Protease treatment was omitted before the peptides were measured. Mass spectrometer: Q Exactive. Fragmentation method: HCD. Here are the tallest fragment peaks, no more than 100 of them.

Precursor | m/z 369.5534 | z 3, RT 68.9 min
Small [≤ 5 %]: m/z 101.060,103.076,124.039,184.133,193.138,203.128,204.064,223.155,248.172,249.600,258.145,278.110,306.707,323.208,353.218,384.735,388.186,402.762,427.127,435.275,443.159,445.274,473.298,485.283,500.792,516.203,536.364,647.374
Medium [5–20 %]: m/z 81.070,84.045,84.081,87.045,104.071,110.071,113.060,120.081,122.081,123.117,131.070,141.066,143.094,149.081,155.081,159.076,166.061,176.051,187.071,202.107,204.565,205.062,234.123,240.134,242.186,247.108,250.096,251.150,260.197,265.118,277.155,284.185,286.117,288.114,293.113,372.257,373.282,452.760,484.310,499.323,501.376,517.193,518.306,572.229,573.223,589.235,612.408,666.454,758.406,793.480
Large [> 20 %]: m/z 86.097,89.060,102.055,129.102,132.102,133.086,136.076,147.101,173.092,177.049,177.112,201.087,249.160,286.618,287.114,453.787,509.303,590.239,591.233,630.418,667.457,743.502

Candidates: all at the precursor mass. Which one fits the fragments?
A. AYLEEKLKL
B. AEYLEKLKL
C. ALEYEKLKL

The answer is B. For the b and y ions, the match counts are 6 for A, 10 for B and 7 for C.

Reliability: 99%
What each peak is: 84.045 Imm-E-H2O; 84.081 Imm-K-NH3; 86.097 Imm-L/I; 102.055 Imm-E; 132.102 y1; 136.076 Imm-Y; 173.092 a2; 201.087 b2; 242.186 y2-H2O; 260.197 y2; 306.707 y5-H2O^2; 372.257 y6^2; 373.282 y3; 445.274 y7-NH3^2; 453.787 y7^2; 484.310 int. LEKL; 499.323 int. EKLK; 501.376 y4; 509.303 y8-H2O^2; 518.306 y8^2; 612.408 y5-H2O; 630.418 y5; 743.502 y6